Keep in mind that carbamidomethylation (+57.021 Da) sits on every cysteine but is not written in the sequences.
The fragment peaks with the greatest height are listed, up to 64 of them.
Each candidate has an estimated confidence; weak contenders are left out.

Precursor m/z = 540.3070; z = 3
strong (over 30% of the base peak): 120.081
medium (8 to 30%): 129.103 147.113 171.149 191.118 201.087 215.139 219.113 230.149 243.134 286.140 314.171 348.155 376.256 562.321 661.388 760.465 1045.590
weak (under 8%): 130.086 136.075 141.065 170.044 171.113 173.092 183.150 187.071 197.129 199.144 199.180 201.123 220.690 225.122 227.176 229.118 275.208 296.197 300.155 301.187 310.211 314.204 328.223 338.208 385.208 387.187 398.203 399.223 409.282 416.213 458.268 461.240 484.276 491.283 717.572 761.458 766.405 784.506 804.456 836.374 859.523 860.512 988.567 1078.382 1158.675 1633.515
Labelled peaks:
  147.113 y1 +K
  275.208 y2 +K
  376.256 y3 +T
  491.283 y4 +D
  562.321 y5 +A
  661.388 y6 +V
  859.523 y8 +VV
  988.567 y9 +E
  1045.590 y10 +G
  1158.675 y11 +L
  219.113 b2 +FA
  348.155 b3 +E
  461.240 b4 +L
  129.103 y1-H2O
  130.086 y1-NH3
  191.118 a2
  171.113 int(LG)
  171.149 int(VV-CO)
  173.092 int(AE-CO)
  187.071 int(GE)
  199.144 int(VV)
  199.180 int(LL-CO)
  201.087 int(AE)
  201.123 int(EV-CO)
  215.139 int(EL-CO)
  225.122 int(EL-H2O)
  227.176 int(LL)
  229.118 int(EV)
  230.149 int(TK)
  243.134 int(EL)
  286.140 int(GEV)
  300.155 int(LGE)
  314.171 int(AEL)
  385.208 int(GEVV)
  387.187 int(VADT)
  399.223 int(LGEV)
  416.213 int(ADTK)
  120.081 Imm-F
Peptide candidates:
  FAELLGEVVVADTKK, 99%
Molecular formula: C74H123N17O23
Calculated mass: 1617.8978 Da
Matched intensity: 80%
Order not fixed by the main ion series: F1-A2

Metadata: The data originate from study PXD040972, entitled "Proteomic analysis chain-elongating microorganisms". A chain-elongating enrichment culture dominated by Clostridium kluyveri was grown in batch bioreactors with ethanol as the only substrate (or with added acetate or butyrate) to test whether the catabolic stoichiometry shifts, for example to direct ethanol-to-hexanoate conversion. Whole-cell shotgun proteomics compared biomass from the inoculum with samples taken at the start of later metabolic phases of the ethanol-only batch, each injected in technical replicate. The sample: organism: Clostridium kluyveri-dominated enrichment culture; material: cell pellet; medium: mineral medium. Proteins were digested with trypsin. Mass spectrometer: Q Exactive. Fragmentation method: HCD.